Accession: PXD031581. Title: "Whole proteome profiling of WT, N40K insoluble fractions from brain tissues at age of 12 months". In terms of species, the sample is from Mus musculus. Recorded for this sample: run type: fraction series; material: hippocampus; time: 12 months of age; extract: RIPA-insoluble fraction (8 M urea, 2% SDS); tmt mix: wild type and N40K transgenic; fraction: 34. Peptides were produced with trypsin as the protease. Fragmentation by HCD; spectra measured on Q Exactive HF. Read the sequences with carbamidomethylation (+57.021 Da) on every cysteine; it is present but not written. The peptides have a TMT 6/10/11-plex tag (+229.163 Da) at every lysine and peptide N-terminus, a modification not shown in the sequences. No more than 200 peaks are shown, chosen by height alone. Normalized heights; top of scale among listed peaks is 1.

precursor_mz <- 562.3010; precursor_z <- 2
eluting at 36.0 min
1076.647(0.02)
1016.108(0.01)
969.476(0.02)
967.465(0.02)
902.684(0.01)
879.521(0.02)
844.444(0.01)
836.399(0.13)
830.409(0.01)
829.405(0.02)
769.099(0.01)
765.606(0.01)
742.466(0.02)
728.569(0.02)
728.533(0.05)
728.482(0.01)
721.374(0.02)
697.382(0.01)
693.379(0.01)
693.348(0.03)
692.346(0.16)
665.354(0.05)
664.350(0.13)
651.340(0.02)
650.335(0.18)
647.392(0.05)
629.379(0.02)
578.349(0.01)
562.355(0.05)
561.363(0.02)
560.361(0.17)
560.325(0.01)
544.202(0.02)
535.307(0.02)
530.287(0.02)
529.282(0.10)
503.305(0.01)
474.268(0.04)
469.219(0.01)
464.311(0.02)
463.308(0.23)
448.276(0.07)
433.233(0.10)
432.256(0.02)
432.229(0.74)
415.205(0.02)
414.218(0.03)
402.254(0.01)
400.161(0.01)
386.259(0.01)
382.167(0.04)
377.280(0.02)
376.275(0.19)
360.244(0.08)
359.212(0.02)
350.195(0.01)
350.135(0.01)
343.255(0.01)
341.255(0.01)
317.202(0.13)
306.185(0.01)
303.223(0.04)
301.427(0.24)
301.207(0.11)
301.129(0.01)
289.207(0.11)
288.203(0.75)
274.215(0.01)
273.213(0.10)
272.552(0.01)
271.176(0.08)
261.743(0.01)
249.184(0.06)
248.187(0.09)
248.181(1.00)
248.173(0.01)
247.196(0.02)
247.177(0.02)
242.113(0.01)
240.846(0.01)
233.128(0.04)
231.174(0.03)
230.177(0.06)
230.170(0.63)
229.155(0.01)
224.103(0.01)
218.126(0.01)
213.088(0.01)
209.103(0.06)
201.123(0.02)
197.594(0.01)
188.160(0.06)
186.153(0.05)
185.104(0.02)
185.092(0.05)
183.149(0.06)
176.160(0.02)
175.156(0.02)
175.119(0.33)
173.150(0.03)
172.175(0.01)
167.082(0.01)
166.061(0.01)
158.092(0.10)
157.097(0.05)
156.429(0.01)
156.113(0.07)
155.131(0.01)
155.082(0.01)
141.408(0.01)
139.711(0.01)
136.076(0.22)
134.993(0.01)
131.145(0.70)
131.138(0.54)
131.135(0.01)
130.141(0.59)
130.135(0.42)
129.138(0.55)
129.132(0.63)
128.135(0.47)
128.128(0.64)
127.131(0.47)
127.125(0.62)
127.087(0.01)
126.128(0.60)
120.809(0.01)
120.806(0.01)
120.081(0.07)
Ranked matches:
1. AFSDADLR (confidence 99%)
Modified residues: only the fixed ones
Mass error: +0.2 ppm
Bond coverage: 7 of 7
From protein: Cytochrome P450 4X1 (Cyp4x1, Q6A152)
Taxon: Mus musculus
Order not shown by the fragments: none
Matched peaks: 288.203 (y2), 131.145 (tag reporter), 128.128 (tag reporter), 129.132 (tag reporter), 230.170 (intact tag), 127.125 (tag reporter), 126.128 (tag reporter), 130.141 (tag reporter), 129.138 (tag reporter), 131.138 (tag reporter), 127.131 (tag reporter), 128.135 (tag reporter), 130.135 (tag reporter), 175.119 (y1), 650.335 (b4), 836.399 (b6), 301.207 (b1), 289.207 (y2 iso1), 273.213 (a1), 158.092 (y1-NH3), 271.176 (y2-NH3), 448.276 (b2), 120.081 (imm F), 474.268 (y4), 231.174 (intact tag iso1), 535.307 (b3), 651.340 (b4 iso1), 721.374 (b5), 131.135 (tag reporter), 693.379 (a5), 274.215 (a1 iso1), 350.135 (int(FSD))